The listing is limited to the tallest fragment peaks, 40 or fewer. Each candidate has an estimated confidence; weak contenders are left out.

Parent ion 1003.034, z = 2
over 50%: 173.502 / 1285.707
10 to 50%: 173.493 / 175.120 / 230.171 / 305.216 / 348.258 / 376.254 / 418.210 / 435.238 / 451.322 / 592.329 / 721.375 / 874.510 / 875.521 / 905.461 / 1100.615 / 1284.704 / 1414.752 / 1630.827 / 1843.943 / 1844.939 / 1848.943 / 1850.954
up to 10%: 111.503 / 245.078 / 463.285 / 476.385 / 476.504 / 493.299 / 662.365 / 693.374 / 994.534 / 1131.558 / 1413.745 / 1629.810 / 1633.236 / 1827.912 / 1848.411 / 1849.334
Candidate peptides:
1. [TMTpro]-ASEEPSPELVNLPYR: high, 99%
PTMs: a TMTpro tag on the N-terminus | Calculated mass: 2004.0489 Da | Intensity explained: 51% | Bond coverage: 9 of 14 | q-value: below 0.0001 | From protein: Chromatin assembly factor 1 subunit B (Chaf1b, Q9D0N7) | Position in protein: 309-323 | Protein's organism: Mus musculus
Fragment assignments: y1 175.120 | y3 435.238 | y5 662.365 | y7 874.510 | y9 1100.615 | y11 1284.704 | y12 1413.745 | y14 1629.810 | b1 376.254 | b2 463.285 | b3 592.329 | b4 721.375 | b6 905.461 | b8 1131.558 | y3-NH3 418.210 | a1 348.258 | a4 693.374 | parent-NH3++ 994.534 | whole tag 305.216 | y7 M+1 875.521 | y11 M+1 1285.707

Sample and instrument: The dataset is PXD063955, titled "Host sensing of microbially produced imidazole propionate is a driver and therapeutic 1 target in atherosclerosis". Taxon: Mus musculus. Digestion enzyme: trypsin. Fragmentation: HCD; instrument: Orbitrap Fusion.